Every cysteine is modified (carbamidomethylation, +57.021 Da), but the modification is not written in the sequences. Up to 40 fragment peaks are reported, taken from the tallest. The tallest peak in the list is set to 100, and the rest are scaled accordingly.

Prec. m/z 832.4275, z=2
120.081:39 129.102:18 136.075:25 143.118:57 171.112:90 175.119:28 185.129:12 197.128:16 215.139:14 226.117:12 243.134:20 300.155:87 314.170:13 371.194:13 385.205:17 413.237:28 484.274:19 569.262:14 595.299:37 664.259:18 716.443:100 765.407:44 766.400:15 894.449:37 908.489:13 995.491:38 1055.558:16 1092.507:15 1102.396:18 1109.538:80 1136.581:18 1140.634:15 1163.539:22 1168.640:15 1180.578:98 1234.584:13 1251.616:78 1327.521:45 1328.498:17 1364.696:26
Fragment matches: {"y1": 175.119, "y4": 595.299, "y6": 765.407, "y7": 894.449, "y8": 995.491, "y9": 1109.538, "y10": 1180.578, "y11": 1251.616, "y12": 1364.696, "b2": 171.112, "b3": 300.155, "b4": 413.237, "b5": 484.274, "y9-NH3": 1092.507, "y10-NH3": 1163.539, "y11-NH3": 1234.584, "a2": 143.118, "internal LA": 185.129, "internal EL-CO": 215.139, "internal EL": 243.134, "internal ELA": 314.170, "internal ELAA": 385.205, "imm(F)": 120.081}
Candidates, best first:
1. AVELAANTEGICFIR: 99%
Modifications: only the fixed ones; Elemental formula: C72H118N20O23S; Monoisotopic mass: 1662.8399 Da; Cleavages seen: 10 of 14; Order taken from the database: A1-V2, G10-I11, C12-I14

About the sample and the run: Enzyme: trypsin. The peptide ions were fragmented by HCD; the mass spectrometer was Q Exactive HF-X.